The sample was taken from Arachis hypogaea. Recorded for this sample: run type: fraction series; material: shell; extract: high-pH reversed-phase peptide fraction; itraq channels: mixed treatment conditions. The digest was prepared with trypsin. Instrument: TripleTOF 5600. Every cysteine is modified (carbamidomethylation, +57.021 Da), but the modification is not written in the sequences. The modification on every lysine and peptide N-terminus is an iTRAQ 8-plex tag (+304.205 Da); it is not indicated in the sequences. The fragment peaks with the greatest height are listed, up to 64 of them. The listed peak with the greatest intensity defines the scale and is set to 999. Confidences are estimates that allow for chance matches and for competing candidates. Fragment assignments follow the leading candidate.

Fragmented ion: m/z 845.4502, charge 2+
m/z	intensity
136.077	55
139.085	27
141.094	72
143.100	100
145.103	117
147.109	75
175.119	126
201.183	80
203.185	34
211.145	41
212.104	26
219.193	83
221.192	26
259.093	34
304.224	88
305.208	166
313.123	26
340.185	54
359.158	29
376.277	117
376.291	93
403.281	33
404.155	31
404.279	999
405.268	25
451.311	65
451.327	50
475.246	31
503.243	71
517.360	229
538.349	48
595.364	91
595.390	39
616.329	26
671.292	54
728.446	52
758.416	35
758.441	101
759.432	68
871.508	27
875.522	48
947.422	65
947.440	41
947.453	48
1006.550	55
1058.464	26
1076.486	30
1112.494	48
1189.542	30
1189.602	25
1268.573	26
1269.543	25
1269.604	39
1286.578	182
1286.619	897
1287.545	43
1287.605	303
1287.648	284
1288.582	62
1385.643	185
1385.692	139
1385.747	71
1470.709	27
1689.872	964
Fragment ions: 175.119 y1+, 671.292 y5+, 947.422 y7+, 1076.486 y8+, 1189.542 y9+, 1286.619 y10+, 404.279 b1+, 404.155 y3-NH3+, 1058.464 y8-H2O+, 1268.573 y10-H2O+, 1269.604 y10-NH3+, 376.291 a1+, 1689.872 p+, 340.185 PLE internal, 616.329 PLEYI internal, 136.077 imm Y
Suggested sequence: VPLEYISYMDR
Estimated probability: 99%
Also possible: none in contention
Chemical formula: C70[13C]7H120N17[15N]O22S
Calculated mass: 1688.8750 Da
Mass error: +6.4 ppm
Intensity explained: 49%
Cleavages seen: 6 of 10
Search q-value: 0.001
Residues the ladder does not order: Y5-I6, S7-D10